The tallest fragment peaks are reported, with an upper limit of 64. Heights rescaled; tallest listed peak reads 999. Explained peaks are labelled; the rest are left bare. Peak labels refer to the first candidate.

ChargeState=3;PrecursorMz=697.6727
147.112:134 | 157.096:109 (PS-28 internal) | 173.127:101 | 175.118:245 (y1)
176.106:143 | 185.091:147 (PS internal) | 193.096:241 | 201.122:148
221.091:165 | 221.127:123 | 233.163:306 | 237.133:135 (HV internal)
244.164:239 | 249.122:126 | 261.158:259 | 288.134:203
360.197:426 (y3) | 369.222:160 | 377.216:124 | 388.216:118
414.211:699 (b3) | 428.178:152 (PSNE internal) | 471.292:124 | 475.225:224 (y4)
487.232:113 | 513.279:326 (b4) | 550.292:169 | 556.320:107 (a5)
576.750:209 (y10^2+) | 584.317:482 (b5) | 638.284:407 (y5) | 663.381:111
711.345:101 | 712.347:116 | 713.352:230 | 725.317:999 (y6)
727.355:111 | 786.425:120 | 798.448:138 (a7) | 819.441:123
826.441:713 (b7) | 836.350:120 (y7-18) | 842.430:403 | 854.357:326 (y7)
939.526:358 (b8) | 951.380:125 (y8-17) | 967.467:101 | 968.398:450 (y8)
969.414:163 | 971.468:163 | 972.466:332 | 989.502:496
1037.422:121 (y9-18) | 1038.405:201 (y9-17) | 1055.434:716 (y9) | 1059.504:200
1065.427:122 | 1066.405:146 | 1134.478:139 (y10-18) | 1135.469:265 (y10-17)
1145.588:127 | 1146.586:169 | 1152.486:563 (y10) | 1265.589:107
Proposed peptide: LYHVALELPSNESYDNAR, 99%
Mods: none; Error: -5.1 ppm; Bonds covered: 13 of 17; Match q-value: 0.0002; Organism: Mytilus edulis; Order not shown by the fragments: L1-H3, L6-E7, N16-A17

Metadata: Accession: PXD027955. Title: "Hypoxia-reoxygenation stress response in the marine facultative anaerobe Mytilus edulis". The sample material stems from Mytilus edulis. Sample details: material: digestive gland mitochondria; extract: phosphoprotein enrichment; treatment: hypoxia-reoxygenation (10 min anoxia, 15 min reoxygenation). For digestion, trypsin was used. For these measurements the instrument was Q Exactive.